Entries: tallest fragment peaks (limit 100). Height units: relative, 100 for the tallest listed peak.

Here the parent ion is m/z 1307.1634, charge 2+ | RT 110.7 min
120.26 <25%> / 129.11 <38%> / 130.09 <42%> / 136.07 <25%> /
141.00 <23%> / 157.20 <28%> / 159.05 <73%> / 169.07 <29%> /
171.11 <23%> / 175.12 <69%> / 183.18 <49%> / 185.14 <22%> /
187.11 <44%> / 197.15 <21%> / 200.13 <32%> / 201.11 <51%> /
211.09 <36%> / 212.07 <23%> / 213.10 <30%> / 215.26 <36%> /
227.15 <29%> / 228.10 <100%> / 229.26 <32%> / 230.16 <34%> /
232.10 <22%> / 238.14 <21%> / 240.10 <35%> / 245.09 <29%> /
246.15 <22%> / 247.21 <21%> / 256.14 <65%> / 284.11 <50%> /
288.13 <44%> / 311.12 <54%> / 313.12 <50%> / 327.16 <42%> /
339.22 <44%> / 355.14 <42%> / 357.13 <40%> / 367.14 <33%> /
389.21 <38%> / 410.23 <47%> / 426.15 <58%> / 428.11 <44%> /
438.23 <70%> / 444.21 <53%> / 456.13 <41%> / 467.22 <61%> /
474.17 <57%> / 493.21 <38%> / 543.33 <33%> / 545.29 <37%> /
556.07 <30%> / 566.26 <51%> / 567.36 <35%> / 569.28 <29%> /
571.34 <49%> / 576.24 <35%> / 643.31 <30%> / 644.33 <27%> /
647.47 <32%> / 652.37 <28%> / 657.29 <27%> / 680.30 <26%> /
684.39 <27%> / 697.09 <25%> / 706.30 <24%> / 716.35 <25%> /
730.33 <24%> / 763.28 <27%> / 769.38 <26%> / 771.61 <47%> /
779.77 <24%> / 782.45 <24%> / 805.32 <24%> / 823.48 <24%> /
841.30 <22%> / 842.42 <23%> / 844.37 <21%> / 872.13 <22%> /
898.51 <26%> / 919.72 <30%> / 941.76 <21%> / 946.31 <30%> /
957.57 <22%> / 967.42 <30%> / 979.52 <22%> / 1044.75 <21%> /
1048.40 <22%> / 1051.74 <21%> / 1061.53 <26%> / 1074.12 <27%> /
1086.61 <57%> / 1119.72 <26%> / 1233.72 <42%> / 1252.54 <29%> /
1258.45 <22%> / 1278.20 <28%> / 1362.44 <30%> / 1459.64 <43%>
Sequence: GVVQTVDPADATPEFGEELLAWLR [very strong, 99%]
Mods: none
Formula: C118H181N29O38
Monoisotopic mass: 2612.3122 Da
Precursor mass error: +0.0 ppm
Explained intensity: 25%
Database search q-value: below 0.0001
Peak labels: a3+ 228.10 | imm. W 159.05 | y1+ 175.12 | b3+ 256.14 | b5-H2O+ 467.22 | y9+ 1086.61 | y3+ 474.17 | b6-H2O+ 566.26 | y6+ 771.61 | y2+ 288.13 | y12+ 1459.64 | y10+ 1233.72 | a2+ 129.11 | y4+ 545.29 | b4-NH3+ 367.14 | y12++ 730.33 | b3-H2O+ 238.14

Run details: Sample species: Mycolicibacterium smegmatis. Recorded for this sample: material: whole cells; medium: Middlebrook 7H9; time: mid-exponential phase (OD600 0.8); genotype: nagA deletion mutant. Protease used: trypsin. Acquisition was done on Orbitrap Fusion. Expect fragment mass errors of up to 0.5 m/z.